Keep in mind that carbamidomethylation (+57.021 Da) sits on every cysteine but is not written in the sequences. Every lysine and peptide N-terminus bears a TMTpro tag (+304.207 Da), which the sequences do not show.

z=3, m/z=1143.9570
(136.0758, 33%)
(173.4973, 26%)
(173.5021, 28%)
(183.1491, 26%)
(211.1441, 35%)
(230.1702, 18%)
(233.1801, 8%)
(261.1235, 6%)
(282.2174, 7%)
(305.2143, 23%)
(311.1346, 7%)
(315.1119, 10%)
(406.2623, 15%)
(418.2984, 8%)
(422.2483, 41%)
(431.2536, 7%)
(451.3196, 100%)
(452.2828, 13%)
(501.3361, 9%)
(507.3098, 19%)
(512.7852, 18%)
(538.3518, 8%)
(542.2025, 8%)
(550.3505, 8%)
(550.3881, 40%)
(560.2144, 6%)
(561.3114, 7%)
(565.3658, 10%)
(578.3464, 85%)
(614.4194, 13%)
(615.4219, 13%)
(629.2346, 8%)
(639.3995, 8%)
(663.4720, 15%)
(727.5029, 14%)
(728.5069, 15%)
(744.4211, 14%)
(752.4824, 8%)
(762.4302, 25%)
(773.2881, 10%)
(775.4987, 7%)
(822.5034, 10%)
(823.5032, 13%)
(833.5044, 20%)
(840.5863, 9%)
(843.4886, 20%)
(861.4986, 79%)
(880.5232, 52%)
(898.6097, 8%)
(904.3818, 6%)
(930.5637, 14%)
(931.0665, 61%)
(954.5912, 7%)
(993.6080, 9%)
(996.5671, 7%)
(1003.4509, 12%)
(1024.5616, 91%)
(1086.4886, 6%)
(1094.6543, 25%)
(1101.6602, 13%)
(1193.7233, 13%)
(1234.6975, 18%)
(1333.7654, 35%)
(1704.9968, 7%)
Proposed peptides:
- TTAPSVYPLVPVCGGTTGSSVTLGCLVK 0.55
- TTAPSVYPLVPGCSGTSGSLVTLGCLVK 0.30
Ion assignments for the leading candidate: 136.0758 Imm-Y | 183.1491 int PL-CO | 211.1441 int PL | 261.1235 int YP | 305.2143 whole tag | 406.2623 b1 | 451.3196 y1 | 507.3098 b2 | 550.3505 a3 | 550.3881 y2 | 578.3464 b3 | 663.4720 y3 | 744.4211 b5-H2O | 762.4302 b5 | 823.5032 y4 | 833.5044 a6 | 843.4886 b6-H2O | 861.4986 b6 | 880.5232 y5 | 993.6080 y6 | 996.5671 a7 | 1024.5616 b7 | 1094.6543 y7 | 1193.7233 y8 | 1234.6975 b9 | 1333.7654 b10

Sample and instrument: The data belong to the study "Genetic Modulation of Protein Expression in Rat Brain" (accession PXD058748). Sample source (organism): Rattus norvegicus. Sample conditions: material: whole brain. Cleaved with trypsin. The fragmentation method was HCD, and the measurements were made on Orbitrap Fusion.